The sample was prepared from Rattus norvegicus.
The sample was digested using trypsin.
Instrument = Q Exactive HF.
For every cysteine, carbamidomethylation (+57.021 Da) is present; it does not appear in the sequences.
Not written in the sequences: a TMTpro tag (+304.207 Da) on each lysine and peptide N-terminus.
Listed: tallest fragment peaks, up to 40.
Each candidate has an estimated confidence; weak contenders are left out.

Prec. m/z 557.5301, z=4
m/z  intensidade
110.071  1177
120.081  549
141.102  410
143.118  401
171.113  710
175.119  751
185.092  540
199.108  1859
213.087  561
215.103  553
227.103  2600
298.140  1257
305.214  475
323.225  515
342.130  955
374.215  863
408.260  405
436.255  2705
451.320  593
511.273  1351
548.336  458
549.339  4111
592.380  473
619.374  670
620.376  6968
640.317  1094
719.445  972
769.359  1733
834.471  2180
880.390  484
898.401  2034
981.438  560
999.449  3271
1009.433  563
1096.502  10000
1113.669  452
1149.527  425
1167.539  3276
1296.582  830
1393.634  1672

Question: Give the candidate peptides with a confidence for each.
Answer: MLAVDPEAPTEEEHAQR (confidence 0.99)

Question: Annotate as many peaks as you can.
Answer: 110.071: imm H; 143.118: int. AV-CO; 171.113: int. AV; 175.119: y1+; 185.092: int. DP-CO; 199.108: int. PT; 213.087: int. DP; 215.103: int. VD; 227.103: int. PE; 298.140: int. PEA; 305.214: whole tag; 342.130: int. DPE; 374.215: y3+; 408.260: a1+; 436.255: b1+; 511.273: y4+; 549.339: b2+; 592.380: a3+; 620.376: b3+; 640.317: y5+; 719.445: b4+; 769.359: y6+; 834.471: b5+; 880.390: y7-H2O+; 898.401: y7+; 981.438: y8-H2O+; 999.449: y8+; 1096.502: y9+; 1149.527: y10-H2O+; 1167.539: y10+; 1296.582: y11+; 1393.634: y12+